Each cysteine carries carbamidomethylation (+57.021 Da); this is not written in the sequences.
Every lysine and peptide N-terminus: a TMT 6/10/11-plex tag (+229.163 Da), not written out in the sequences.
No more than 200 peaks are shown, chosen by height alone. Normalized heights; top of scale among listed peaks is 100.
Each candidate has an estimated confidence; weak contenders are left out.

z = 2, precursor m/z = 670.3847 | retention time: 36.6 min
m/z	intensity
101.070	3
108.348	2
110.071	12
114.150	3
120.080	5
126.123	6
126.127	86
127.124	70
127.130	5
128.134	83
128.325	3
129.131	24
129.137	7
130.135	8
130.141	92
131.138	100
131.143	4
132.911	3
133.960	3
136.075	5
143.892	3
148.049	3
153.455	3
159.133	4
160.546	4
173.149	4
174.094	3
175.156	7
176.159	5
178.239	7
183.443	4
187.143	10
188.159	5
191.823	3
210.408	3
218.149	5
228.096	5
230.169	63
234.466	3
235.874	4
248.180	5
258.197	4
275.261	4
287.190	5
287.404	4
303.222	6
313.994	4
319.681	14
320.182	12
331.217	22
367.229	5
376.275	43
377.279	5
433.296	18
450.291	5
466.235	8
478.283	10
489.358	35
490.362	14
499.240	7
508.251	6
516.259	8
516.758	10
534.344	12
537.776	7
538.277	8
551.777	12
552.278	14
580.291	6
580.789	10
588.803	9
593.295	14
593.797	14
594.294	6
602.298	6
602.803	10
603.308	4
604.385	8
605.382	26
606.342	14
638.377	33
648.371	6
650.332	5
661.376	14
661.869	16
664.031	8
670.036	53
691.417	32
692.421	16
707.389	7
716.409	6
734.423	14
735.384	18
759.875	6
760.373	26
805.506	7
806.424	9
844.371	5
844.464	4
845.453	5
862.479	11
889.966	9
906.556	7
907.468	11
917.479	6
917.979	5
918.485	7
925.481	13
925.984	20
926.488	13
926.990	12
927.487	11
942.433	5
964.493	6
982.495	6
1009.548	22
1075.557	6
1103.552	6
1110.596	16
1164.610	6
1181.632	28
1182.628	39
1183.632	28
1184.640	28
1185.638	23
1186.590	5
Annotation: 101.070 -> immonium Q, 120.080 -> immonium F, 126.123 -> reporter, 126.127 -> reporter, 127.124 -> reporter, 127.130 -> reporter, 128.134 -> reporter, 129.131 -> reporter, 129.137 -> reporter, 130.135 -> reporter, 130.141 -> reporter, 131.138 -> reporter, 131.143 -> reporter, 230.169 -> tag ion, 303.222 -> a1, 331.217 -> b1, 376.275 -> y1, 377.279 -> y1 M+1, 433.296 -> y2, 450.291 -> a2, 478.283 -> b2, 534.344 -> y3, 605.382 -> y4, 606.342 -> b3, 661.376 -> parent-H2O²⁺, 661.869 -> parent-NH3²⁺, 707.389 -> a4, 716.409 -> y5-H2O, 734.423 -> y5, 735.384 -> b4, 806.424 -> b5, 844.464 -> y6-H2O, 845.453 -> y6-NH3, 862.479 -> y6, 907.468 -> b6, 964.493 -> b7, 1009.548 -> y7
Interpretation: TFQEATGK
Match confidence: high
Could also be: none close
Calculated monoisotopic mass: 1338.7549 Da | Precursor mass error: -0.0 ppm | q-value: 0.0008 | Protein match: Cytosolic non-specific dipeptidase (CNDP2, A0ABI7X4T6) | Taxon: Felis catus | Termini: one end was not made by the enzyme

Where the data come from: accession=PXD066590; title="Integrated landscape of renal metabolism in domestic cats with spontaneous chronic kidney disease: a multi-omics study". The sample analysed here came from Felis catus. The sample: material: kidney cortex. The protease used was trypsin. Instrument = Orbitrap Fusion Lumos.